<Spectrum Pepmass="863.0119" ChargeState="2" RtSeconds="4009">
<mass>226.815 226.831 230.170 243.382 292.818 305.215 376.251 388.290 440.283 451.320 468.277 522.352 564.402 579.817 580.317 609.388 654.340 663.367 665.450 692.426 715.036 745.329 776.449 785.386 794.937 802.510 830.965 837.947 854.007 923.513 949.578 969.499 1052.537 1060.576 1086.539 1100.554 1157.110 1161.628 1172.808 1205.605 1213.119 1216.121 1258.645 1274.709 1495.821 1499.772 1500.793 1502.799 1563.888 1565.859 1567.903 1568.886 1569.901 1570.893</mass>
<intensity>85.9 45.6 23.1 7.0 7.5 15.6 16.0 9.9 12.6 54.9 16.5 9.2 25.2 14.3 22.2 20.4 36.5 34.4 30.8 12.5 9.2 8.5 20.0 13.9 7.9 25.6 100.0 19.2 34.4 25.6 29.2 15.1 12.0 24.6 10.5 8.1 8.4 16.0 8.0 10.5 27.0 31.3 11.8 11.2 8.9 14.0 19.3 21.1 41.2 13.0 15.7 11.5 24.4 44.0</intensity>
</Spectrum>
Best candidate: (tmtpro)-AGTEIFHTLK(tmtpro) 99%
Chemical formula: C67[13C]14H131N15[15N]4O21 | Error: -1.5 ppm | Bond coverage: 7 of 9 | Protein's organism: Bdellovibrio bacteriovorus | Precursor neutral mass: 1724.009 Da | Order not fixed by the main ion series: G2-E4
Fragment matches: y1+ 451.320 | y2+ 564.402 | y3+ 665.450 | y4+ 802.510 | y5+ 949.578 | b1+ 376.251 | b4+ 663.367 | b5+ 776.449 | b6+ 923.513 | b7+ 1060.576 | b8+ 1161.628 | b9+ 1274.709 | prec-H2O++ 854.007 | tag ion 305.215

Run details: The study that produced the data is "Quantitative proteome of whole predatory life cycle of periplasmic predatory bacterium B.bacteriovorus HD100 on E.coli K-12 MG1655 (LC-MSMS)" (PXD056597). organism=Bdellovibrio bacteriovorus HD100. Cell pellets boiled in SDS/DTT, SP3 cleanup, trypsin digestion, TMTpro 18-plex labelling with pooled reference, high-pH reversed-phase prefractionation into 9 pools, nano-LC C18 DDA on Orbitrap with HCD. The sample: strain: HD100 and K-12 MG1655; material: cell pellet; genotype: wild type; medium: Ca/HEPES buffer. Protease used: trypsin. Acquired on Orbitrap Fusion Lumos.